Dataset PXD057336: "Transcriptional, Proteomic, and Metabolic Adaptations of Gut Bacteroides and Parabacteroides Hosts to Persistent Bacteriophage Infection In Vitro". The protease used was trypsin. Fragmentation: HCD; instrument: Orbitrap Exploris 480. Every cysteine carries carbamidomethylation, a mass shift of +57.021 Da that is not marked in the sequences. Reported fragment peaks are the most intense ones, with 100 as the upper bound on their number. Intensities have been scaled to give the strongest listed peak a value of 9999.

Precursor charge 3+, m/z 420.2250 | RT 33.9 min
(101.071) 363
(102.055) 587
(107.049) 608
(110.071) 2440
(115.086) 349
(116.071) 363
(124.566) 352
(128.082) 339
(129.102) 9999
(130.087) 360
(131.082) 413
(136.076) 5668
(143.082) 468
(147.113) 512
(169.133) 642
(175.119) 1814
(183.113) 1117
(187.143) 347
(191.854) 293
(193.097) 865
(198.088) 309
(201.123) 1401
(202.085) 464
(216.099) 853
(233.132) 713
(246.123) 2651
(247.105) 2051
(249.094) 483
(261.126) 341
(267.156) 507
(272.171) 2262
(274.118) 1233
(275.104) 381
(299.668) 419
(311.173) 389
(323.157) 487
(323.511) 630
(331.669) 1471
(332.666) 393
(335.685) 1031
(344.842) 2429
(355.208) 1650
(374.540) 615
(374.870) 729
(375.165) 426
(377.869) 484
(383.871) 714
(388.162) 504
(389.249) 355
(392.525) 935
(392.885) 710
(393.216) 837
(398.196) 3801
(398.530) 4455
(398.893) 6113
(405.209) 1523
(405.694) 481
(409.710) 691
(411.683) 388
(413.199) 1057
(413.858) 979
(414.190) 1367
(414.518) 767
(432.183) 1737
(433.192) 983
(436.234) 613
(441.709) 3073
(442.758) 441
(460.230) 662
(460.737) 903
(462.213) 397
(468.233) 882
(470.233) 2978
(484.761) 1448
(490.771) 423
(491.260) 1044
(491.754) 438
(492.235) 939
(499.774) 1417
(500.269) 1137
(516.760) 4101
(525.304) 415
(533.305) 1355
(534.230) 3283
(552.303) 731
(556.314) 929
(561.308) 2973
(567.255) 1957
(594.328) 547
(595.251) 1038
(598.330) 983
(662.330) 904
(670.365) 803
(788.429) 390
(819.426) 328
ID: M(ox)LNTLHKTER
How sure: 0.90
Molecular formula: C52H91N17O17S; Monoisotopic mass: 1257.6500 Da; Precursor error: +2.5 ppm; Share of listed intensity explained: 18%; Bond coverage: 6 of 9; Protein: Ribonuclease P protein component (rnpA, A0A3E4L3N7); Protein's organism: Bacteroides intestinalis
Peak annotations:
175.119  y1
405.209  y3
533.305  y4
267.156  y4++
670.365  y5
335.685  y5++
499.774  y8++
556.314  y9++
261.126  b2
490.771  y8-H2O++
491.260  y8-NH3++
311.173  b3-CH4SO
525.304  b5-CH4SO
233.132  a2
398.893  prec-CH4SO+++
102.055  Imm-E
110.071  Imm-H